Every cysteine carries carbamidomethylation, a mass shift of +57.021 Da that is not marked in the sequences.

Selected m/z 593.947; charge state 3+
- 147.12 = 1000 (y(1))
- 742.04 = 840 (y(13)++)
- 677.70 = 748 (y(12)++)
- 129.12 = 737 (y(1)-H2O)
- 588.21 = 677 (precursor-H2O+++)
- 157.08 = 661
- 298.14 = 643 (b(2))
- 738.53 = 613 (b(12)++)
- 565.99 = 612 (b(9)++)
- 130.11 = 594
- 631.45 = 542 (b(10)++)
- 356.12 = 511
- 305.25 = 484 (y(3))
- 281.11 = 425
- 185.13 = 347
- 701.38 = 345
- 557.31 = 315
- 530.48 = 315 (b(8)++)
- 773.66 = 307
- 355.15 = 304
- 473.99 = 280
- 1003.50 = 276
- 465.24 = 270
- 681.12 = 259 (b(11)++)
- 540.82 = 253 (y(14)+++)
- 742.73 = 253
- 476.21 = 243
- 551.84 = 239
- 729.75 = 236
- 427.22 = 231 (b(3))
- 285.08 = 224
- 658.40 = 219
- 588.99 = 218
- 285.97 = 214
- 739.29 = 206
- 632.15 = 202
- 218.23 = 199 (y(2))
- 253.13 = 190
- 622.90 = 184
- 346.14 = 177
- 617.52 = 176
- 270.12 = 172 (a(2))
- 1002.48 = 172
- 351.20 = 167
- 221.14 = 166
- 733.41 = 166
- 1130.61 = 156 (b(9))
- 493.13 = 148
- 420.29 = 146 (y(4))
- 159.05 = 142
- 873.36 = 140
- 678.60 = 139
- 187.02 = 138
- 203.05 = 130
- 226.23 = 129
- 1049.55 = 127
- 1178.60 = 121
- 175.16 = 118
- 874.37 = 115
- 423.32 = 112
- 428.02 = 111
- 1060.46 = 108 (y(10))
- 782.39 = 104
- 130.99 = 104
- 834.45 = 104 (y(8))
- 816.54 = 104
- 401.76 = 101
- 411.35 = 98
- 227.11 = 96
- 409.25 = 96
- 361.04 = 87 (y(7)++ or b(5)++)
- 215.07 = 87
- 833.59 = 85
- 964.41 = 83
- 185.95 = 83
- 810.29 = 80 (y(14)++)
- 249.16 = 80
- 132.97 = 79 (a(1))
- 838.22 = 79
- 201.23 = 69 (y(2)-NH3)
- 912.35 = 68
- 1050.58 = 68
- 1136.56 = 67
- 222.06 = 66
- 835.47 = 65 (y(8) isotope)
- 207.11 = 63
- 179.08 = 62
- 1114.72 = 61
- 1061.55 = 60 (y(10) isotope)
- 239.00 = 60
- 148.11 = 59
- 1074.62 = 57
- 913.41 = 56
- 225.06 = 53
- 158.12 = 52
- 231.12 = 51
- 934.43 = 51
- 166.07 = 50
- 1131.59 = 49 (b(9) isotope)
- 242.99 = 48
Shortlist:
1. CHEHRPELAMVDSAK	99%
Mods: only the fixed ones
Formula: C73H118N24O24S2
Calculated mass: 1778.8192 Da
Bonds covered: 12 of 14
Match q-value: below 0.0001
Order taken from the database: H4-R5, P6-E7

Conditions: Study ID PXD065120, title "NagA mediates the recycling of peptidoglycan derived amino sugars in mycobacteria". The material is from Mycolicibacterium smegmatis. Experimental condition: material: whole cells; medium: Middlebrook 7H9; time: mid-exponential phase (OD600 0.8); genotype: wild type. Proteins were cut into peptides with trypsin. Which instrument? Orbitrap Fusion. Low-resolution MS/MS; allow 0.5 m/z on fragment masses.